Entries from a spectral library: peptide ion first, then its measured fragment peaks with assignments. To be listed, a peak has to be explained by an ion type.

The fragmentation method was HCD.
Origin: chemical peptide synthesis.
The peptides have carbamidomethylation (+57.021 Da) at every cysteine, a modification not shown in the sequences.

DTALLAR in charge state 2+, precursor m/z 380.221
> '112.087','4' <imm. R-17>
> '145.097','10' <int(TA-28)>
> '155.082','5' <int(TA-18)>
> '157.109','2' <y1-18>
> '157.134','27' <int(AL-28)>
> '158.092','22' <y1-17>
> '173.092','5' <int(TA)>
> '175.119','80' <y1>
> '185.128','37' <int(AL)>
> '189.087','66' <a2>
> '199.071','100' <b2-18>
> '199.180','12' <int(LL-28)>
> '217.082','18' <b2>
> '227.175','11' <int(LL)>
> '229.129','39' <y2-17>
> '246.156','32' <y2>
> '270.108','28' <b3-18>
> '288.119','4' <b3>
> '298.212','15' <int(ALL)>
> '342.213','22' <y3-17>
> '359.240','72' <y3>
> '455.298','6' <y4-17>
> '472.324','69' <y4>
> '526.336','3' <y5-17>
> '543.361','79' <y5>
Confidence: high, 98%